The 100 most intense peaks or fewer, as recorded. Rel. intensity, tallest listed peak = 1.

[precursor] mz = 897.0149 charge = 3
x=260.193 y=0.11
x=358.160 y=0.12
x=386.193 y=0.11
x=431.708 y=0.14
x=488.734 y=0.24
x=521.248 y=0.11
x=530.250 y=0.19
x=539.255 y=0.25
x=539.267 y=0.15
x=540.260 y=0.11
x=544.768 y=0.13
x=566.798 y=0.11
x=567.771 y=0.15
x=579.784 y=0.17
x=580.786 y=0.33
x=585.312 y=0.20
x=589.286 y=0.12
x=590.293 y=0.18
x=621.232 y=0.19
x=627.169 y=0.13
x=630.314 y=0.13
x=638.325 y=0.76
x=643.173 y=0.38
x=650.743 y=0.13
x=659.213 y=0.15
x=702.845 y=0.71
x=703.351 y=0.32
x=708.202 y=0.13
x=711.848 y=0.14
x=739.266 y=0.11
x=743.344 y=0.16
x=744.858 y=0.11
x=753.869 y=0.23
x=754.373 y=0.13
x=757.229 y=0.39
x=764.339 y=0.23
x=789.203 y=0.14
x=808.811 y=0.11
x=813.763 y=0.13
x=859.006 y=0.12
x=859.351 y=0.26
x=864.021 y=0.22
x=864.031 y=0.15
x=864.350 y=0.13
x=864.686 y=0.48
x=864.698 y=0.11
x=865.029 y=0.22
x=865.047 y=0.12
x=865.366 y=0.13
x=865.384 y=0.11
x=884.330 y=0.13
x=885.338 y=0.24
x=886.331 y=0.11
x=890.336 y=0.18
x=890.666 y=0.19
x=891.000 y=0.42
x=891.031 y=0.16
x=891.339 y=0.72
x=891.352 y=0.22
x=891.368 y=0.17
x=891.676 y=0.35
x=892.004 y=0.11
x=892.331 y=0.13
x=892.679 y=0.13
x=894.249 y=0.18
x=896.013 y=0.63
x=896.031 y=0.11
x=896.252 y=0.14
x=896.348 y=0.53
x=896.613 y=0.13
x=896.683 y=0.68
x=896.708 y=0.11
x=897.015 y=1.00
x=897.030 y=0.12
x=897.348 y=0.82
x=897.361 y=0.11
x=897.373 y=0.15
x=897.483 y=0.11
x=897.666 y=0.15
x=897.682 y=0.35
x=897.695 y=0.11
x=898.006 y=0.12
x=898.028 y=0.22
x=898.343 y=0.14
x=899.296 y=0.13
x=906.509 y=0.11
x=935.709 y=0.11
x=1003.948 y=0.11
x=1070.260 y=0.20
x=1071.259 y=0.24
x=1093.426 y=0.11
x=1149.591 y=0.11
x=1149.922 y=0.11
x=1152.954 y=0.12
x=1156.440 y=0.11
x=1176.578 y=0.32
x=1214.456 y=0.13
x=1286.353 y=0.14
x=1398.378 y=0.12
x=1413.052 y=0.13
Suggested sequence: RNNVTNYNTVVETNS[Phospho]DS[Phospho]DDEDK - 0.85; or RNNVTNYNTVVET[Phospho]NS[Phospho]DSDDEDK - 0.10; or RNNVTNYNTVVET[Phospho]NSDS[Phospho]DDEDK - 0.05
The peaks do not settle the modification site.
Mods: phosphorylation on S15 and phosphorylation on S17
Formula: C100H159N31O52P2
Explained intensity: 40%
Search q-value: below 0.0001
Order not fixed by the main ion series: R1-T5, N6-Y7, T13-N14, S15-S17, D18-E20, D21-K22
Annotation (first sequence): [(431.71, "b7++"), (488.73, "b8++"), (530.25, "b9-H2O++"), (539.26, "b9++"), (579.78, "b10-H2O++"), (585.31, "b5"), (621.23, "y5"), (638.33, "b11++"), (643.17, "y10++"), (702.85, "b12++"), (703.35, "b12++ M+1"), (744.86, "b13-NH3++"), (757.23, "y12++"), (891.00, "p-H2O+++"), (891.34, "p-H2O+++ M+1"), (891.35, "p-NH3+++"), (891.68, "p-H2O+++ M+2"), (892.00, "p-H2O+++ M+3"), (897.02, "p+++"), (897.35, "p+++ M+1"), (1070.26, "y8"), (1071.26, "y8 M+1"), (1176.58, "b10"), (1214.46, "b20++")]

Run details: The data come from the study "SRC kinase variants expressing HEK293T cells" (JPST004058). The biological source of the sample is Homo sapiens. Digestion was done with trypsin.